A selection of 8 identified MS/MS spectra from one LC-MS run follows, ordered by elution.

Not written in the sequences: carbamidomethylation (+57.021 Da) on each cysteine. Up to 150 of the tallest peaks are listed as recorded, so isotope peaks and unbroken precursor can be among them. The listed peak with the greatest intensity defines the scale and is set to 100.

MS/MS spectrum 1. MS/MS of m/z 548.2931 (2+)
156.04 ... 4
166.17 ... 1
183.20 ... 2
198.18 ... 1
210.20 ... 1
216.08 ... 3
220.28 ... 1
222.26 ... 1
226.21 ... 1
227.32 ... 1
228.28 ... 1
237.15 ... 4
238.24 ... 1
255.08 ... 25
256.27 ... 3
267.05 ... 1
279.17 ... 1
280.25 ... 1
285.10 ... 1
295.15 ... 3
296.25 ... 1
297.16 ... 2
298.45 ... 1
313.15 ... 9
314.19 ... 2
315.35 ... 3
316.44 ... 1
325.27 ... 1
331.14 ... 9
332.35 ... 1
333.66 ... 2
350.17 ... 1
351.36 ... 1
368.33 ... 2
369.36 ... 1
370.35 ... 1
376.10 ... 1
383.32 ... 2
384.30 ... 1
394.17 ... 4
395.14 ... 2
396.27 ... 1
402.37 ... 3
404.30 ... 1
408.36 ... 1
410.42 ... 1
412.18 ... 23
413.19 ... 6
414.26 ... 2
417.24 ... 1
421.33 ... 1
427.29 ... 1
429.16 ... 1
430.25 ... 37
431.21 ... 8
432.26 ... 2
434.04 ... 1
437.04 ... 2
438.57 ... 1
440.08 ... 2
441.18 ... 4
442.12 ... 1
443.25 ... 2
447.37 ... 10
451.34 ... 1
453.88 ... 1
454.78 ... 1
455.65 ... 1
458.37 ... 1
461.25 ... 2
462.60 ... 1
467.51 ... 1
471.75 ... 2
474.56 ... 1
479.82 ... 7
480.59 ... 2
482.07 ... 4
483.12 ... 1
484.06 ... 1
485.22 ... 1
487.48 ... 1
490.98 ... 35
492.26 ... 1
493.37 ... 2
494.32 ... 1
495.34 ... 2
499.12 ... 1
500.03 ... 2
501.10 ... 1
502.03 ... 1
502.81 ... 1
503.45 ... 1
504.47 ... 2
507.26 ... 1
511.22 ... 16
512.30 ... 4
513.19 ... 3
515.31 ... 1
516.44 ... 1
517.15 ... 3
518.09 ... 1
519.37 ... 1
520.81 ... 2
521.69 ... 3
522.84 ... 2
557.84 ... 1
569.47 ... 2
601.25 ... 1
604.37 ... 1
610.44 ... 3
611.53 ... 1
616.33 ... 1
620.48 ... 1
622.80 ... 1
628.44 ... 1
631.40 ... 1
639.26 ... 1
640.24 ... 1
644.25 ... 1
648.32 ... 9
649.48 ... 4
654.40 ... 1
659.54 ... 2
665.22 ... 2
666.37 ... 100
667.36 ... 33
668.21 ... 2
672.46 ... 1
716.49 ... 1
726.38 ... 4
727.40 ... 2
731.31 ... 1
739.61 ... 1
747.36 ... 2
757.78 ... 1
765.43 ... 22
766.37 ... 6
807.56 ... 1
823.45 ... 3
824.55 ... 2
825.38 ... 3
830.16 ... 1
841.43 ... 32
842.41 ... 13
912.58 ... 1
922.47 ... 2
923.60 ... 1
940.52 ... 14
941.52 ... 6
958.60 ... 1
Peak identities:
y1 +H: 156.04
y2 +V: 255.08
y4 +AD: 441.18
y6 +PK: 666.37
y7 +V: 765.43
y7^2: 383.32
y8^2 +K: 447.37
y9^2 +S: 490.98
b3 +DSK: 331.14
b4 +V: 430.25
b7 +PKA: 726.38
b8 +D: 841.43
b9 +V: 940.52
y2-H2O: 237.15
y6-H2O: 648.32
b3-H2O: 313.15
b4-H2O: 412.18
b8-H2O: 823.45
b4 M+1: 431.21
y4 M+1: 442.12
y6-H2O M+1: 649.48
y6 M+1: 667.36
b7 M+1: 727.40
y7 M+1: 766.37
b8-H2O M+1: 824.55
b8 M+1: 842.41
b9 M+1: 941.52
Possible peptides:
1. DSKVPKADVH, very high
Chemical formula: C47H78N14O16; Calculated monoisotopic mass: 1094.5720 Da; Matched intensity: 69%

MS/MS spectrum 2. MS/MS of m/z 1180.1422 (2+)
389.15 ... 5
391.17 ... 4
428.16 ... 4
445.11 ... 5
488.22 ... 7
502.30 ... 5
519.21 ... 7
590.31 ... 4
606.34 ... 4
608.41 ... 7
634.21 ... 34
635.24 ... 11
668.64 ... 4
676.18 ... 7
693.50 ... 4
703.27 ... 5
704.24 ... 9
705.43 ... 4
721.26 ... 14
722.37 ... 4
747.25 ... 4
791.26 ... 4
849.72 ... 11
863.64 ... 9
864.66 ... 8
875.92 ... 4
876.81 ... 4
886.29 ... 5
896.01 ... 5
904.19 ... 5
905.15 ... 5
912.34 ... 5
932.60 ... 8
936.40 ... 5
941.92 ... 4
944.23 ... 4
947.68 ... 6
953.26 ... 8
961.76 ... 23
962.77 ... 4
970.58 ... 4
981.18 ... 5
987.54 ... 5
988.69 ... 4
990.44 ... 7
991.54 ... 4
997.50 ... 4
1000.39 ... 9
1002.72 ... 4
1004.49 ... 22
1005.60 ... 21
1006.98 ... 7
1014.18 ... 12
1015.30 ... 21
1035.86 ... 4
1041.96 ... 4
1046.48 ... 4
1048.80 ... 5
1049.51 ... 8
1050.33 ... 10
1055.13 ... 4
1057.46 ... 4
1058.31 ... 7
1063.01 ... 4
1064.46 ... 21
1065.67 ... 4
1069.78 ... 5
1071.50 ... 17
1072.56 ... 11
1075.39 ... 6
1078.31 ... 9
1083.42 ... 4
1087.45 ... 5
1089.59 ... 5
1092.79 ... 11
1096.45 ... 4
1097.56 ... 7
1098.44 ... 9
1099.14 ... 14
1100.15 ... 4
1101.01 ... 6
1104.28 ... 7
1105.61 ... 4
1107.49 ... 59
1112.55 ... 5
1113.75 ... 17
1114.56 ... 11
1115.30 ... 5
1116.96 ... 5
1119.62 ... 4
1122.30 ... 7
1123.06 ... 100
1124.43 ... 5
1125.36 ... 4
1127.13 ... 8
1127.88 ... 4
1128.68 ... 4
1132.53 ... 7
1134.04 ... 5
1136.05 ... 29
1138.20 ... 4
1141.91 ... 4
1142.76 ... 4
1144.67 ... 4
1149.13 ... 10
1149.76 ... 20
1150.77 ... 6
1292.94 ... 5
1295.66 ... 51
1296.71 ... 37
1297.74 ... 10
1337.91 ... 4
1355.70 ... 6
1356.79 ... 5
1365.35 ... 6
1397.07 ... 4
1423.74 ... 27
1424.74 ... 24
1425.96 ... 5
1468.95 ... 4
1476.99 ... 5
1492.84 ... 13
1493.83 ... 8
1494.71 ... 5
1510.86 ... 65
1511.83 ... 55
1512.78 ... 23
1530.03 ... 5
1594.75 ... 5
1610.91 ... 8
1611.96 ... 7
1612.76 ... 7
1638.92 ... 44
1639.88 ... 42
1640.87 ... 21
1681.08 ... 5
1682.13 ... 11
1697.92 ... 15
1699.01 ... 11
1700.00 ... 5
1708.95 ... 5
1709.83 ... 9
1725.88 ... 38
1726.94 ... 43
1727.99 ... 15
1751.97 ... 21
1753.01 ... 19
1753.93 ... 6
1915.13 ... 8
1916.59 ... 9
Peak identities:
y7: 634.21
y10 +RTI: 1004.49
y12 +KY: 1295.66
y13 +K: 1423.74
y14 +S: 1510.86
y15 +K: 1638.92
y16 +I: 1751.97
y17 +Y: 1915.13
y18^2 +N: 1015.30
y20^2 +SK: 1123.06
b4: 445.11
b6 +YI: 721.26
b8 +KS: 936.40
b9 +K: 1064.46
b11 +KY: 1355.70
b14 +RTI: 1725.88
b14^2: 863.64
b16^2 +PV: 961.76
b18^2 +GY: 1071.50
b19^2 +A: 1107.49
y6-H2O: 519.21
y10-NH3: 987.54
y14-H2O: 1492.84
y20-H2O^2: 1113.75
b4-NH3: 428.16
b6-H2O: 703.27
b6-NH3: 704.24
b9-H2O: 1046.48
b13-H2O: 1594.75
b14-NH3: 1708.95
a14: 1697.92
y7 M+1: 635.24
b6-NH3 M+1: 705.43
b6 M+1: 722.37
y12 M+1: 1296.71
b11 M+1: 1356.79
y13 M+1: 1424.74
y15 M+1: 1639.88
b14 M+1: 1726.94
y16 M+1: 1753.01
Possible peptides:
1. DSKNYIKSKKYRTIPVGYAGA, very high
Chemical formula: C107H171N29O31; Calculated monoisotopic mass: 2358.2696 Da; Matched intensity: 52%

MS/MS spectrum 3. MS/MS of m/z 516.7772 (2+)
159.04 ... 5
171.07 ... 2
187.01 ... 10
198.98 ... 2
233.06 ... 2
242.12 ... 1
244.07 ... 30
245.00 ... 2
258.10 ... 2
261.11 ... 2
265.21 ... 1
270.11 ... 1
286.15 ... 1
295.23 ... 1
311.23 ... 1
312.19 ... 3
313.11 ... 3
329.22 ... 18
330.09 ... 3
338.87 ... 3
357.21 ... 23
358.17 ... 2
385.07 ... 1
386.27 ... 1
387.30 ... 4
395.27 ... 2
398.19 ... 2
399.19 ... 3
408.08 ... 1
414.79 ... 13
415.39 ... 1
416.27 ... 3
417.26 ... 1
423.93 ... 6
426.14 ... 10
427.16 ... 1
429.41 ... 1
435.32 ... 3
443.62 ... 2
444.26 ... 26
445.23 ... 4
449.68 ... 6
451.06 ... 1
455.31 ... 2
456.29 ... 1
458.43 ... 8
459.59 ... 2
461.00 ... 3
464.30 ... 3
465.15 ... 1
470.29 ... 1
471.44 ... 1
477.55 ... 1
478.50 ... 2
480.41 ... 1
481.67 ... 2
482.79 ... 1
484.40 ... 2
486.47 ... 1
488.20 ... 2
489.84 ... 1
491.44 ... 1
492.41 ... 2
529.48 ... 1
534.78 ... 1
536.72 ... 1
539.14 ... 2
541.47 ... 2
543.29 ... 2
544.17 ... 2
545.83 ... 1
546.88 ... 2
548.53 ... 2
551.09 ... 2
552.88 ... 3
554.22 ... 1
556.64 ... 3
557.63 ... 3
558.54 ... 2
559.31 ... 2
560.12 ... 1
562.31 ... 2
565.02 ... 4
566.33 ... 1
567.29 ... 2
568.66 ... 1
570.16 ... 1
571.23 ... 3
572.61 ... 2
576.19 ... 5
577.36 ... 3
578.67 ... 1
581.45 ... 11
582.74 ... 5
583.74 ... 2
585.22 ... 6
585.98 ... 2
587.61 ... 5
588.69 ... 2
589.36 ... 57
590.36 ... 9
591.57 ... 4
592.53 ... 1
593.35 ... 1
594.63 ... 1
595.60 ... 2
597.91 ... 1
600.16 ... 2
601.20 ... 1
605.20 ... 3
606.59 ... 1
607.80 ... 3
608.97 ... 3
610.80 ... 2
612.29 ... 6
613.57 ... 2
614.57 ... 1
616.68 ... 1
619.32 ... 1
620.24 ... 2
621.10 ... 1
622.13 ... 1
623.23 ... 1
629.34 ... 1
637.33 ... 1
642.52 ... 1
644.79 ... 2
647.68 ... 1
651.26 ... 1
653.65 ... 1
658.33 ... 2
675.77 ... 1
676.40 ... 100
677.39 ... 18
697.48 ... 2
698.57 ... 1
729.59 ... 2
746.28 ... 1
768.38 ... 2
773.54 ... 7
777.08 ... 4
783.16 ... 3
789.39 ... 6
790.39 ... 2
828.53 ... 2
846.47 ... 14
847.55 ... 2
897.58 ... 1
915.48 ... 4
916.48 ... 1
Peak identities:
y5: 589.36
y6 +S: 676.40
y7 +L: 789.39
y8 +G: 846.47
b2 +DA: 187.01
b3 +G: 244.07
b4 +L: 357.21
b5 +S: 444.26
b8 +PRA: 768.38
b9 +F: 915.48
y8-H2O: 828.53
y8-H2O^2: 414.79
b5-H2O: 426.14
a2: 159.04
a4: 329.22
b4 M+1: 358.17
b5-H2O M+1: 427.16
b5 M+1: 445.23
y5 M+1: 590.36
y6 M+1: 677.39
y7 M+1: 790.39
y8 M+1: 847.55
b9 M+1: 916.48
Possible peptides:
1. DAGLSPRAFV, very high
Chemical formula: C46H73N13O14; Calculated monoisotopic mass: 1031.5400 Da; Matched intensity: 57%

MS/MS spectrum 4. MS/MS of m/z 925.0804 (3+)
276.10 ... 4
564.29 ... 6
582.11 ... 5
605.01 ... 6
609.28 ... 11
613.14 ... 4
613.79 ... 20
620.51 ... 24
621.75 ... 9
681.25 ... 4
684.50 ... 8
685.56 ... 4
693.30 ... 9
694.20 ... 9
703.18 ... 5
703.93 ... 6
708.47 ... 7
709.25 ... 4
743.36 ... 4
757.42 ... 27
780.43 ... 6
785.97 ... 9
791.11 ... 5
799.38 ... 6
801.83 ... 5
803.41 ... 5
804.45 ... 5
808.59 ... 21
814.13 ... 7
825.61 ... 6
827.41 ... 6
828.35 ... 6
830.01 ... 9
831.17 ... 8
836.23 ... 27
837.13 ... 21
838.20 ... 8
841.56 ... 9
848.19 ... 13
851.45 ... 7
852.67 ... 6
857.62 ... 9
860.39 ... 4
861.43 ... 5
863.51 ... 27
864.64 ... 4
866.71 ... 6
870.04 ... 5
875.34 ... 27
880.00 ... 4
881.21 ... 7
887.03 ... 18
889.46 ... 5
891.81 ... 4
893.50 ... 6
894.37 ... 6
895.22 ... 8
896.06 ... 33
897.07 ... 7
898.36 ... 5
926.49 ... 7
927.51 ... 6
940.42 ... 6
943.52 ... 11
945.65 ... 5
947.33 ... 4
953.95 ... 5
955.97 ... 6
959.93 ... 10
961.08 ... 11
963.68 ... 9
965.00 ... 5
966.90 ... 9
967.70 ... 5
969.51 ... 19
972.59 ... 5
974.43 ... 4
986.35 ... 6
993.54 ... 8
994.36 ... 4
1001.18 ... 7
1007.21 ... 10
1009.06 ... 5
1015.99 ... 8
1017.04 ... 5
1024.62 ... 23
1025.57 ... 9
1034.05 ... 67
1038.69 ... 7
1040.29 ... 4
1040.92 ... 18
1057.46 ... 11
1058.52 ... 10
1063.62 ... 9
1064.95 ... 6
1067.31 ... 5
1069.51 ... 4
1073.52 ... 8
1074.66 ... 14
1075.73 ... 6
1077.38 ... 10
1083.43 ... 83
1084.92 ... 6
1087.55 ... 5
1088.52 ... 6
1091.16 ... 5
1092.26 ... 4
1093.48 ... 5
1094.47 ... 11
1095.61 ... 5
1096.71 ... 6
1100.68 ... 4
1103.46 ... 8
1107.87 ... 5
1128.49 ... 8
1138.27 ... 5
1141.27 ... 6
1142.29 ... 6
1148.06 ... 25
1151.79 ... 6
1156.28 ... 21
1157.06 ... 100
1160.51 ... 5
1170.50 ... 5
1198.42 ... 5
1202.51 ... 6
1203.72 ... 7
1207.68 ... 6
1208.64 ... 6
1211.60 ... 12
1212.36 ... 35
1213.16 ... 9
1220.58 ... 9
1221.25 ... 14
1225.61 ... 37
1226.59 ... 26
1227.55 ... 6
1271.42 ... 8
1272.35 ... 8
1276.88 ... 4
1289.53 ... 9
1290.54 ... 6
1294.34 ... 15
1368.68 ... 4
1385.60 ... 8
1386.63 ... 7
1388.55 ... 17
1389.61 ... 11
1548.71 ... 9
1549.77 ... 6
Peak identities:
y6: 620.51
y7 +H: 757.42
y8 +W: 943.52
y9 +N: 1057.46
y10 +A: 1128.49
y11 +P: 1225.61
y12 +C: 1385.60
y12^2: 693.30
y15^2 +GEV: 836.23
y19^2: 1083.43
y21^2 +QF: 1220.58
y22^2 +F: 1294.34
y23^3 +A: 887.03
b5: 609.28
b6 +V: 708.47
b9 +EEH: 1103.46
b10 +G: 1160.51
b11 +E: 1289.53
b12 +V: 1388.55
b13 +C: 1548.71
b18^2: 1077.38
y12-H2O^2: 684.50
y18-H2O^2: 1024.62
b22^2 or b11-H2O: 1271.42
y11 M+1: 1226.59
b11 M+1: 1290.54
y12 M+1: 1386.63
b12 M+1: 1389.61
b13 M+1: 1549.77
Possible peptides:
1. DAFQFVEEHGEVCPANWHKGSDTI, very high
Chemical formula: C122H173N33O40S; Calculated monoisotopic mass: 2772.2238 Da; Matched intensity: 29%

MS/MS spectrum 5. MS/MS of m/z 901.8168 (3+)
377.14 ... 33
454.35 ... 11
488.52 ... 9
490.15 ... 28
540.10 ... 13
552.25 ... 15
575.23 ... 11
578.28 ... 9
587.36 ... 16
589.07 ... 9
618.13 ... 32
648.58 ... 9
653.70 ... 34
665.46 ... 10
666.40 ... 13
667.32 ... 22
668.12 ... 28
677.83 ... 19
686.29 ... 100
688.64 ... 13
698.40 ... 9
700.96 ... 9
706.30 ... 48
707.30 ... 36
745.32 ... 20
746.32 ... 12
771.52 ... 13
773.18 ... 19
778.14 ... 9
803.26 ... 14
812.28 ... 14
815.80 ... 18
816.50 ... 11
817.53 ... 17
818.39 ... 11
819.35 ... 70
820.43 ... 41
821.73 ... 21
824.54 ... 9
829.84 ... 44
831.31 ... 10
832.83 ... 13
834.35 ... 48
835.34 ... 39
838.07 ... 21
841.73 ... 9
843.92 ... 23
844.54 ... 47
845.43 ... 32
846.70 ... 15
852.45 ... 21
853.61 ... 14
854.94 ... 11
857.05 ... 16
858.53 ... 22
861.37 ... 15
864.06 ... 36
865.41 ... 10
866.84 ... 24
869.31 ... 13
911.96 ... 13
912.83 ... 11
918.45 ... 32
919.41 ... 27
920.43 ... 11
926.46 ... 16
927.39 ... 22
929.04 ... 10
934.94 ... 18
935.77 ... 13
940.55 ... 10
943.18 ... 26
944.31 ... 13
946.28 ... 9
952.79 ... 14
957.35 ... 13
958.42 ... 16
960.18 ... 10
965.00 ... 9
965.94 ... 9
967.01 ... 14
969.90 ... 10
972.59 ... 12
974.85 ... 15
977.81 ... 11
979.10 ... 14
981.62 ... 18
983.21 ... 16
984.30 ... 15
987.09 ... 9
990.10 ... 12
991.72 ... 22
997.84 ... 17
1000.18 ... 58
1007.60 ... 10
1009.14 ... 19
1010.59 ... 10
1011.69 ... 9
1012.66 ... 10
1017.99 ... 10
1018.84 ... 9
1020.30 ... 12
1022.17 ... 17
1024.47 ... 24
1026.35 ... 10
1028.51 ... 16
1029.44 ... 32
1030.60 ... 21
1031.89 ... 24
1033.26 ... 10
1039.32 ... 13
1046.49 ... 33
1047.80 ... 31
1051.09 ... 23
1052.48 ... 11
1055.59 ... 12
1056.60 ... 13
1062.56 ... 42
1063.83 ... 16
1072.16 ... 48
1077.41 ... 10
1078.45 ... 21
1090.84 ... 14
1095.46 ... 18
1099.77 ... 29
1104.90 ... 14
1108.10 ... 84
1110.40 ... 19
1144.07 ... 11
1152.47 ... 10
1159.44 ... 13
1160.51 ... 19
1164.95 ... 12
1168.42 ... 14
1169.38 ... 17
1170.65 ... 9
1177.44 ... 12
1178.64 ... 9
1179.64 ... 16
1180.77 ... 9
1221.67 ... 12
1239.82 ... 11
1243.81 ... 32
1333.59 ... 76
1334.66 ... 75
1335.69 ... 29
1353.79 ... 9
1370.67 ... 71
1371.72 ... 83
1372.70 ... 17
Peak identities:
y5: 578.28
y6 +K: 706.30
y7 +I: 819.35
y8 +V: 918.45
y9 +Q: 1046.49
y12 +PNL: 1370.67
y12^2: 686.29
y17^2: 926.46
y20^2 +PKH: 1108.10
b3 +DFN: 377.14
b4 +L: 490.15
b7 +PKH: 852.45
b9 +PE: 1078.45
b10 +V: 1177.44
b12 +GV: 1333.59
b12^2: 667.32
b15^2 +PNL: 829.84
b17^2 +QV: 943.18
y9-H2O: 1028.51
b7-H2O: 834.35
b10-NH3: 1160.51
y7 M+1: 820.43
b7 M+1: 853.61
b12 M+1: 1334.66
Possible peptides:
1. DFNLPKHPEVGVPNLQVIKACQSL, very high
Chemical formula: C121H195N33O35S; Calculated monoisotopic mass: 2702.4214 Da; Matched intensity: 31%

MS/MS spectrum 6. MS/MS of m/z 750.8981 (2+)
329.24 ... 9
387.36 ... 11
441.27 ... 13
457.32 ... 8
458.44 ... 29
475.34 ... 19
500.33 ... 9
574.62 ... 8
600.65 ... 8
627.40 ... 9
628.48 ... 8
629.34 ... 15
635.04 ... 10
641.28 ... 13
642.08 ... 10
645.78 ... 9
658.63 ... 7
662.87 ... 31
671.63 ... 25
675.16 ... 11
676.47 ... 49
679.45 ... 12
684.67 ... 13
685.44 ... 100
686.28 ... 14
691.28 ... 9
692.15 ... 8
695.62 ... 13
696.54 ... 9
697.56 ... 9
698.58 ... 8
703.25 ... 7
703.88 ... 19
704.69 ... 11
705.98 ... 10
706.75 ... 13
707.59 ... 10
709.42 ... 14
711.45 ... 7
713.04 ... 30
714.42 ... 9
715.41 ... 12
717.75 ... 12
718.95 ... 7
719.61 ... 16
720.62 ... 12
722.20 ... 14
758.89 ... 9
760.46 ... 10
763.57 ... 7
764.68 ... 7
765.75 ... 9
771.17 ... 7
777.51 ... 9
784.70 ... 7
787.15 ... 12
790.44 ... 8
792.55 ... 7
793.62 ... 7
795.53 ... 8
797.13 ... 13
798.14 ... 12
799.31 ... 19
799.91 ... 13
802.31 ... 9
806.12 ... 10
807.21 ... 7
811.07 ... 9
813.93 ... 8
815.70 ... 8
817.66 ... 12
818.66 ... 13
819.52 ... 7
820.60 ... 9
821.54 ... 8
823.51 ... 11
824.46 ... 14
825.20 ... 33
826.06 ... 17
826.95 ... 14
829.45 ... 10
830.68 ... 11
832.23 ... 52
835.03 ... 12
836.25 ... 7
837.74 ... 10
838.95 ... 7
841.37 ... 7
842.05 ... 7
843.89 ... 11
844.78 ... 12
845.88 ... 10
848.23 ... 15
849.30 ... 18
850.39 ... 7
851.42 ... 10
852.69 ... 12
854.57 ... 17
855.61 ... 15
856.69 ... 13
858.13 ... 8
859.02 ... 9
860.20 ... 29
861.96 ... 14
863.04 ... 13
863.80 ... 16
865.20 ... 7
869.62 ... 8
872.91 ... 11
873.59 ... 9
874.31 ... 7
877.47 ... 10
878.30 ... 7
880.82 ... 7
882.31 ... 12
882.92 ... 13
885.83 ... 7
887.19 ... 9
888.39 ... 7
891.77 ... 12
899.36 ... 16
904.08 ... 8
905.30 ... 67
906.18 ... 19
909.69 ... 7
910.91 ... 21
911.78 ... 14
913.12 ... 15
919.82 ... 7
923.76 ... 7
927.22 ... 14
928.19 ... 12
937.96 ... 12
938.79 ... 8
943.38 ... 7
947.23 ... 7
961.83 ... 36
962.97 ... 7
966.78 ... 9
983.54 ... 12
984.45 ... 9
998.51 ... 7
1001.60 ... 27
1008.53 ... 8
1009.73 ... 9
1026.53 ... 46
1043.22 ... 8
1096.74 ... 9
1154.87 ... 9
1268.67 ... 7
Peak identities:
y4: 475.34
y9: 1001.60
b4: 387.36
b5 +I: 500.33
b6 +E: 629.34
b10: 1026.53
b12 +KN: 1268.67
b13^2 +T: 685.44
b10-H2O: 1008.53
a10: 998.51
Possible peptides:
1. DGDVIEINAVKNTL, very high
Chemical formula: C64H109N17O24; Calculated monoisotopic mass: 1499.7831 Da; Matched intensity: 13%

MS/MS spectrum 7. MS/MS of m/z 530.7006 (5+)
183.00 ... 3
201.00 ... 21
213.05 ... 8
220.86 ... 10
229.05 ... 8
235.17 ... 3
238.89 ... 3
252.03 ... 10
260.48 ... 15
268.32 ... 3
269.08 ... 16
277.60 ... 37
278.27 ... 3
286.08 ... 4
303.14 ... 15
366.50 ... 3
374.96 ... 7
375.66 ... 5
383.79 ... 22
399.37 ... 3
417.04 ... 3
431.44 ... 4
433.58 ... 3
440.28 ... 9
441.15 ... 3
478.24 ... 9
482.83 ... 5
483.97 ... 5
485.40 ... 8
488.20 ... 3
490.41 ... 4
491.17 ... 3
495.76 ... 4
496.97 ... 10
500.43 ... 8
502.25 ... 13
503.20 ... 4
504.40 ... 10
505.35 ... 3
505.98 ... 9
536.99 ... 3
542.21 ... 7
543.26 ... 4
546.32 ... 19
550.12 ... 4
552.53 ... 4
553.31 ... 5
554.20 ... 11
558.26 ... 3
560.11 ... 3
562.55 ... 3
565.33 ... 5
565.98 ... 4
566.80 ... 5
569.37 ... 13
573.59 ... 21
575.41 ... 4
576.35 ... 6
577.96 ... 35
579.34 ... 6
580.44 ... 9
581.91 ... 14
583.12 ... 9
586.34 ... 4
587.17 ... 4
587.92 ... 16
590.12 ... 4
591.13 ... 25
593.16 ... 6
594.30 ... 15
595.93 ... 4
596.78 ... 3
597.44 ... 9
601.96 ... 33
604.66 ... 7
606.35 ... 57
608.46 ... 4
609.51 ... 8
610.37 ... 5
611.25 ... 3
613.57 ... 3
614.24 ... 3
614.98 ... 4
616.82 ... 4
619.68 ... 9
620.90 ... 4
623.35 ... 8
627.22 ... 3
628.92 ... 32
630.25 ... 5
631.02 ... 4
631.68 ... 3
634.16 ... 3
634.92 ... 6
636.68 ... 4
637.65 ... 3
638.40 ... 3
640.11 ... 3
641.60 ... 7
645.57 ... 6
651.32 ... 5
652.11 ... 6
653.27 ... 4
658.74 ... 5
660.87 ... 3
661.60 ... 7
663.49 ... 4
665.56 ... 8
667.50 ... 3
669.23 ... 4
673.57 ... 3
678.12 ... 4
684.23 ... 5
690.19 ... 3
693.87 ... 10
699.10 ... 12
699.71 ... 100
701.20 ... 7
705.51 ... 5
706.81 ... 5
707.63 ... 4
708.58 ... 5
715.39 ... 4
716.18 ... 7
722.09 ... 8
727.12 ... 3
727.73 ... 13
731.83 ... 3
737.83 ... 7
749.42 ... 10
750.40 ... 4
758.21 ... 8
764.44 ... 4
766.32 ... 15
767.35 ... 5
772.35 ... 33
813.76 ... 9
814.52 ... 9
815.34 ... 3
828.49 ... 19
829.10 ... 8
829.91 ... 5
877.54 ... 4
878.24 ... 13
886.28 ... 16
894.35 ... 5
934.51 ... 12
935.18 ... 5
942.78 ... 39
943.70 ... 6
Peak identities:
y2 +QR: 303.14
y3 +H: 440.28
y3^2: 220.86
y4 +N: 554.20
y4^2: 277.60
y5 +D: 669.23
y6 +P: 766.32
y6^2: 383.79
y17^3: 727.73
b2 +DL: 229.05
b9^2: 581.91
b11^3 +LR: 478.24
b14^2 +EPL: 886.28
b15^2 +I: 942.78
b15^3: 628.92
b17^3 +PD: 699.71
y6-NH3: 749.42
y8^2 or y12^3: 496.97
y3 M+1: 441.15
y6-NH3 M+1: 750.40
y6 M+1: 767.35
Possible peptides:
1. DLLKIFFRELREPLIPDNHQR, very high
Chemical formula: C121H193N35O32; Calculated monoisotopic mass: 2648.4551 Da; Matched intensity: 29%

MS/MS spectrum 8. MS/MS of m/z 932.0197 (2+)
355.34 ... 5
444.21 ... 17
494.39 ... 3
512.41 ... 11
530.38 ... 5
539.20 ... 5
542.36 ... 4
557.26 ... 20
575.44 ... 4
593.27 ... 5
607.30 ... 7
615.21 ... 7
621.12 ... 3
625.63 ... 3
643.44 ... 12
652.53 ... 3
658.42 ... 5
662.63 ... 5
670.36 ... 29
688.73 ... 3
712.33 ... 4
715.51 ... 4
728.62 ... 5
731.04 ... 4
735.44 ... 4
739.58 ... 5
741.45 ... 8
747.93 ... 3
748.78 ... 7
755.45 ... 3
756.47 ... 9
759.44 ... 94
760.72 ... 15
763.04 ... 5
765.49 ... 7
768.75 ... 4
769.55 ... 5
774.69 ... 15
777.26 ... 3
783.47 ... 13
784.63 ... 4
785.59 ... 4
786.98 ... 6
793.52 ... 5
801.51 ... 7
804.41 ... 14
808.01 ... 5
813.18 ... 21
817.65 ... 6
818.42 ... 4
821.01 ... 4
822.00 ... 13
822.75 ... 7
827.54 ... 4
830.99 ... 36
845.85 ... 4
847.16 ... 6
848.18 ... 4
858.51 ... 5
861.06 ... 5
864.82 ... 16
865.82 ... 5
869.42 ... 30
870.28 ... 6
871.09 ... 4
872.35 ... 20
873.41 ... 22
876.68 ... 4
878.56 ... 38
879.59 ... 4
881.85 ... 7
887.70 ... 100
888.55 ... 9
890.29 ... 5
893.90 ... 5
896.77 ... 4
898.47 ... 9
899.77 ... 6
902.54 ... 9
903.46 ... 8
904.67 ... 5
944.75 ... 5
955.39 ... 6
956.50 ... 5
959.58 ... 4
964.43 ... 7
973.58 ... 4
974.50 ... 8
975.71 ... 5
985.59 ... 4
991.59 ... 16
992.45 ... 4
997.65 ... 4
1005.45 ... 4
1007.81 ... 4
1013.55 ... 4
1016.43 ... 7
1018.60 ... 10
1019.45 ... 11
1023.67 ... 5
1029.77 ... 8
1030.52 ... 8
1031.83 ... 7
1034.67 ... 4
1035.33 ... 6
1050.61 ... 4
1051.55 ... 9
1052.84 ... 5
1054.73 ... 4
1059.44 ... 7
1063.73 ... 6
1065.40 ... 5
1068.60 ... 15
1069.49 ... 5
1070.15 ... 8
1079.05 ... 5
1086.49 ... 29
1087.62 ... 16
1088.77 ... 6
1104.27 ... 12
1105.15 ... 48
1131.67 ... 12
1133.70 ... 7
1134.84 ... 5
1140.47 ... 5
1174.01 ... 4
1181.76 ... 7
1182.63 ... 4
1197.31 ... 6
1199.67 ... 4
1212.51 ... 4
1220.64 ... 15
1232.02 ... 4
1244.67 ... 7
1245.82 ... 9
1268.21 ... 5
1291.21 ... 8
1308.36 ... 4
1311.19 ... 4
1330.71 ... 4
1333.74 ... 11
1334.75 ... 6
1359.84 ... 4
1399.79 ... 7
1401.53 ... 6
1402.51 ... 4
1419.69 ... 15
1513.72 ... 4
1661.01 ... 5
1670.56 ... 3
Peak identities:
y4: 444.21
y5 +M: 575.44
y7 +PS: 759.44
y8 +L: 872.35
y9 +F: 1019.45
y10 +N: 1133.70
y11 +S: 1220.64
y12 +I: 1333.74
b5: 530.38
b6 +I: 643.44
b9 +SNF: 991.59
b13: 1419.69
b15 +KL: 1661.01
b15^2: 830.99
b16^2 +L: 887.70
y5-H2O: 557.26
y7-H2O: 741.45
b5-H2O: 512.41
b7-H2O: 712.33
b9-NH3: 974.50
b10-H2O: 1086.49
b16-H2O^2: 878.56
y14^2 or b14^2: 774.69
b9 M+1: 992.45
y10 M+1: 1134.84
y12 M+1: 1334.75
Possible peptides:
1. DLSTIISNFLPSMKLLA, very high
Chemical formula: C85H143N19O25S; Calculated monoisotopic mass: 1862.0223 Da; Matched intensity: 38%

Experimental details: Organism(s): Schizosaccharomyces pombe OY26. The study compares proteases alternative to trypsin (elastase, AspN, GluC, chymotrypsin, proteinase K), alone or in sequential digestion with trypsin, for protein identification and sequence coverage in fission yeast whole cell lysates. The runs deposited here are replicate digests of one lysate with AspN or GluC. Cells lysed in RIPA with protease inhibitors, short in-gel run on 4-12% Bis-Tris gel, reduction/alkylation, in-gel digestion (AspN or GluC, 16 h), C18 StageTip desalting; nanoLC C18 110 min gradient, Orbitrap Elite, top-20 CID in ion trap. Enzyme used for proteolysis: Asp-N. Acquisition details: instrument LTQ Orbitrap Elite, fragmentation CID. Fragment m/z values are accurate only to about 0.5.